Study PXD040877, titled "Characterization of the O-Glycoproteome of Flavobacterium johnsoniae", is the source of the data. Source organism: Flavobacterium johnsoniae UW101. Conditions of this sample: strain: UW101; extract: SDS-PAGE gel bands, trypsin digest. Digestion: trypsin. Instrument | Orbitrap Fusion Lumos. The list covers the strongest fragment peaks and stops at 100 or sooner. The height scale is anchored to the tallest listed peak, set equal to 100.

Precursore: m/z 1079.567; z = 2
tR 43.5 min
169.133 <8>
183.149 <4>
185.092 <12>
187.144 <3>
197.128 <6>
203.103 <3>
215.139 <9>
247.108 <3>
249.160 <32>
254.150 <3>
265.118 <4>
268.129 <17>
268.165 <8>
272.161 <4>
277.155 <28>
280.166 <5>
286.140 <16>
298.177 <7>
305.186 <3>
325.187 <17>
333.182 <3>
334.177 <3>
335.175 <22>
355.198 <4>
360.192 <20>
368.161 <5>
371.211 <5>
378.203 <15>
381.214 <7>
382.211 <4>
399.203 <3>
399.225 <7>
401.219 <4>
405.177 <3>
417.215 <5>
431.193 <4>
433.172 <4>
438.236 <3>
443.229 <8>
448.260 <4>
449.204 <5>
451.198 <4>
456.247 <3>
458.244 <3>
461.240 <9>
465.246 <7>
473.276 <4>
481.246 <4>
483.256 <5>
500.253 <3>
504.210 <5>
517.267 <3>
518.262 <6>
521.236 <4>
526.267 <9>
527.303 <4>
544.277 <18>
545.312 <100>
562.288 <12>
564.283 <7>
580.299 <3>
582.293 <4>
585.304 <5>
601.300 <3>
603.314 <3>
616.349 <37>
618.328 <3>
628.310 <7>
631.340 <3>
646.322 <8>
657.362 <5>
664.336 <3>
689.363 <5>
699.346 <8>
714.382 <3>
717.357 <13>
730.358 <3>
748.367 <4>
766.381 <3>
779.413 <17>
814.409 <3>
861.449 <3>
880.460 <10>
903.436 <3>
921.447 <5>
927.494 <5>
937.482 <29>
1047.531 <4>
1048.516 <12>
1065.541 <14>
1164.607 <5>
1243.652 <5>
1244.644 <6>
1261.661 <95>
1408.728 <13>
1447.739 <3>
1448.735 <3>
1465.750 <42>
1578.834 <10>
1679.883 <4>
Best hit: YITTTIGFPVQGTYAPIGMK - 0.99
Monoisotopic mass: 2157.1180 Da; Explained intensity: 70%; From protein: Uncharacterized protein (Fjoh_4727, A5FAN7); Position in protein: 35-54; Residues whose order the peaks leave open: Y1-I2, G18-K20
Labelled peaks:
ion	m/z
internal PV-CO	169.133
internal TT-H2O	185.092
internal IT-CO	187.144
internal PV	197.128
internal TT	203.103
internal IT	215.139
internal TY-H2O	247.108
a2	249.160
internal TIG-H2O	254.150
internal TY	265.118
internal PIG	268.165
internal TIG	272.161
b2	277.155
internal PVQ	325.187
y3	335.175
b3-H2O	360.192
b3	378.203
internal PVQG	382.211
internal PIGM	399.203
internal GFPV	401.219
y4	448.260
b4-H2O	461.240
internal PVQGT	483.256
y5	545.312
b5-H2O	562.288
b5	580.299
y6	616.349
y12(2+)	631.340
internal PVQGTY	646.322
y7	779.413
y8	880.460
y9	937.482
y10-H2O	1047.531
y10-NH3	1048.516
y10	1065.541
y11	1164.607
y12-H2O	1243.652
y12-NH3	1244.644
y12	1261.661
y13	1408.728
y14-H2O	1447.739
y14-NH3	1448.735
y14	1465.750
y15	1578.834
y16	1679.883